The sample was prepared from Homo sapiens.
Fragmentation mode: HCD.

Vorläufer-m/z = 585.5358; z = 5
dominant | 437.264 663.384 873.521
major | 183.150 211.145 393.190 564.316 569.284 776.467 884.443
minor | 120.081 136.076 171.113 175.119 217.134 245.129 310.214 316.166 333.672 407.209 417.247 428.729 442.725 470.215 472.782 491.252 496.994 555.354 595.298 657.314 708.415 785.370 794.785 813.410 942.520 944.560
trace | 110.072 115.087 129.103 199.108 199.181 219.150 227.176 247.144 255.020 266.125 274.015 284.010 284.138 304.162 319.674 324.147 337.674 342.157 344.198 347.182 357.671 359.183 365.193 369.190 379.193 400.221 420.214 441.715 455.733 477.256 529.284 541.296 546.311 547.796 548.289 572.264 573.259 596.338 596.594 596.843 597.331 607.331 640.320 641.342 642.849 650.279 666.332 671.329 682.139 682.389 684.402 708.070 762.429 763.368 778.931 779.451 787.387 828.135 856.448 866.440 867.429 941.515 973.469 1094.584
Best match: PTPFVPYAVQKLKAVAGVMITASHNRK, 0.90
Modified residues: none
Mass error: +5.5 ppm
Backbone bonds with an ion: 9 of 26
Protein: Glucose 1,6-bisphosphate synthase (PGM2L1, Q6PCE3)
Location: 153-179
Order taken from the database: P1-T2, P3-V5, V9-V15, G17-V18, M19-A22, S23-K27
Peak labels:
y22+++: 794.785
F immonium: 120.081
Y immonium: 136.076
a2: 171.113
b2: 199.108
y1-H2O: 129.103
y5: 641.342
y11++: 607.331
y12++: 642.849
y19+++: 684.402
y20+++: 708.070
y9++: 529.284
y21+++: 762.429
H immonium: 110.072